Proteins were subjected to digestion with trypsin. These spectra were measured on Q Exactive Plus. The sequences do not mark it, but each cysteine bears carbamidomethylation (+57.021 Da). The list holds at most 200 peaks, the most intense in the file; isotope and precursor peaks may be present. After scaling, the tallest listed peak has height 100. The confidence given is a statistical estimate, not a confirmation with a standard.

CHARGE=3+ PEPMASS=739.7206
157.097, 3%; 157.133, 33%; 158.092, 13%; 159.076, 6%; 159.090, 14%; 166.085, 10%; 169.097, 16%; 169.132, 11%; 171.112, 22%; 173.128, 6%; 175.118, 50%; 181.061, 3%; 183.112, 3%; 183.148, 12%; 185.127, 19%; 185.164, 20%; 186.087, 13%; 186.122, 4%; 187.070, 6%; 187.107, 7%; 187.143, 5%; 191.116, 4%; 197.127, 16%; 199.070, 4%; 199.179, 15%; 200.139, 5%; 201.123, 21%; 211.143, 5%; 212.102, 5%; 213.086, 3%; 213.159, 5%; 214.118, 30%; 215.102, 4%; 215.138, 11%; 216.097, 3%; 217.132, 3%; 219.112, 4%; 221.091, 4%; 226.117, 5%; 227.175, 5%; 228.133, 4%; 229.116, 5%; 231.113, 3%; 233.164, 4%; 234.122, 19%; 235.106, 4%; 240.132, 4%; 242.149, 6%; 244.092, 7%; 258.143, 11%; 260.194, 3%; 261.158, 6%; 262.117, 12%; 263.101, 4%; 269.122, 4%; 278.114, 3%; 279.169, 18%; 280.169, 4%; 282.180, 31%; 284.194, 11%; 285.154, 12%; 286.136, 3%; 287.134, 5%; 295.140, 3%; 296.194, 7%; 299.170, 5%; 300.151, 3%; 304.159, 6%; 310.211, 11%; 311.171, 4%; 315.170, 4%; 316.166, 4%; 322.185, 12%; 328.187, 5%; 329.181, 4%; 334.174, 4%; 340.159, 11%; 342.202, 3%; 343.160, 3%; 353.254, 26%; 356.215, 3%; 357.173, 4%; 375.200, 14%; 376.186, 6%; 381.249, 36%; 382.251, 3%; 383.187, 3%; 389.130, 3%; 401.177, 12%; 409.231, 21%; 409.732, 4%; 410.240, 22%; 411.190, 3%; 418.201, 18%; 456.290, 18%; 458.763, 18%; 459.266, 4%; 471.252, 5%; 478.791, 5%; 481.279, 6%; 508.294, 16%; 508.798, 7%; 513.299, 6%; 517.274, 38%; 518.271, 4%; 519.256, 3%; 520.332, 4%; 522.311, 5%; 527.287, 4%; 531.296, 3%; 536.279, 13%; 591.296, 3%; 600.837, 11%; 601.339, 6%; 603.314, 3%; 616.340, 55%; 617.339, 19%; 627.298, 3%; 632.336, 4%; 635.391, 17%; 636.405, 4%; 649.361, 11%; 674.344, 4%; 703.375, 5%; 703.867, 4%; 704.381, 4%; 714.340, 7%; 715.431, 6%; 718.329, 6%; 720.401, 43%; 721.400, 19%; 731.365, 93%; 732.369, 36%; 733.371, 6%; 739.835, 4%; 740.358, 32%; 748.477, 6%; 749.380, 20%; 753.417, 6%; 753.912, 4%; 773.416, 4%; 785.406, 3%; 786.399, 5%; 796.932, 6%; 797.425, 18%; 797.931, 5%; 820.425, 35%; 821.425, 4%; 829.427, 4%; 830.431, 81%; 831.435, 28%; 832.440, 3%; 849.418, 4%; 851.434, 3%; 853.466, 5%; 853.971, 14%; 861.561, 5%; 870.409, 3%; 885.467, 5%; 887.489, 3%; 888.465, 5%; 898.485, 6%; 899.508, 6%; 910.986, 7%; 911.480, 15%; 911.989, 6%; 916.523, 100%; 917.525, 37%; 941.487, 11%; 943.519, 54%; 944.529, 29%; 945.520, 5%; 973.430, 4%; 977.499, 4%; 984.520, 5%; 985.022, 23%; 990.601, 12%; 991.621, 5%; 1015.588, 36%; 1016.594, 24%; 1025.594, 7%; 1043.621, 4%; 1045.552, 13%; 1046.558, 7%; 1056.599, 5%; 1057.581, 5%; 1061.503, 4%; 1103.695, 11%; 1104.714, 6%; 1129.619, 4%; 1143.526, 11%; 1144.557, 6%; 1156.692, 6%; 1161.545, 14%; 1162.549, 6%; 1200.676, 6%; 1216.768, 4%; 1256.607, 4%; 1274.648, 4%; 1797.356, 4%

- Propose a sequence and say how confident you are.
  1. GILGGEFVDGDTILVDVVNER | 99%

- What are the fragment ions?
  y1-17: 158.092
b2: 171.112
y1: 175.118
int(LGG): 228.133
int(GGE): 244.092
b3: 284.194
y2-17: 287.134
y2: 304.159
int(LVD): 328.187
int(VNE): 343.160
int(LGGE): 357.173
int(EFV): 376.186
int(DGDT): 389.130
y3-17: 401.177
y3: 418.201
y4: 517.274
b6: 527.287
y5: 616.340
y5+i: 617.339
b7: 674.344
y6-17: 714.340
y6: 731.365
y6+i: 732.369
y6+2i: 733.371
b8: 773.416
y7: 830.431
y7+i: 831.435
y7+2i: 832.440
y8: 943.519
y8+i: 944.529
y9: 1056.599
b12-18: 1143.526
b12: 1161.545
b12+i: 1162.549
b13-18: 1256.607

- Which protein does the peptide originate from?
  Clp R domain-containing protein (PHATR_25856, B5Y5I5), residues 948 to 968.

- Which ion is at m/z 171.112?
  The signal at m/z 171.112 is annotated b2: the first 2 residues (GI), charge 1+.